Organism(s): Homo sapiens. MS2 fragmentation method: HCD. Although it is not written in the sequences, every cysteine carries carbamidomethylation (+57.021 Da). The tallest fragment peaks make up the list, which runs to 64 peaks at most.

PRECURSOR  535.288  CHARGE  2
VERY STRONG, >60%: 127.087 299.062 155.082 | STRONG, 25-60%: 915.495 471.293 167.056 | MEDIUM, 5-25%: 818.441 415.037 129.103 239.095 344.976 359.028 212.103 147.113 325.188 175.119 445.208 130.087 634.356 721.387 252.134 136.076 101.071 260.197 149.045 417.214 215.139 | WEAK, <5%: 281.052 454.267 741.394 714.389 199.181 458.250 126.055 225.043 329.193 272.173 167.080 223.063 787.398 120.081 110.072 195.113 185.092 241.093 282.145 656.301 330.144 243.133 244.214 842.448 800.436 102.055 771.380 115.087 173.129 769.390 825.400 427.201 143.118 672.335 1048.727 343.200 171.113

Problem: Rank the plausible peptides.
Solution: GPPPSYPNLK
Estimated probability: 99%
Alternatives: n/a

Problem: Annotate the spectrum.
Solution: y1 at 147.113; y2 at 260.197; y4 at 471.293; y5 at 634.356; y6 at 721.387; y7 at 818.441; y8 at 915.495; y8++ at 458.250; b2 at 155.082; b3 at 252.134; y1-H2O at 129.103; y1-NH3 at 130.087; y4-NH3 at 454.267; y7-H2O at 800.436; a2 at 127.087; internal-PS-H2O at 167.080; internal-PS at 185.092; internal-PP at 195.113; internal-PN at 212.103; internal-PPS at 282.145; internal-PNL at 325.188; internal-PPSY at 445.208; internal-PPSYPN at 656.301; internal-PSYPNL at 672.335; imm. Y at 136.076

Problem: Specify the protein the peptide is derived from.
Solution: Splicing factor 3B subunit 2 (SF3B2, Q13435), residues 640 to 649.

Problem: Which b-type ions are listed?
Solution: b2 and b3.

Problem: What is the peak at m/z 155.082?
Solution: The ion b2 gives the peak at m/z 155.082; it corresponds to the first 2 residues (GP), charge 1+.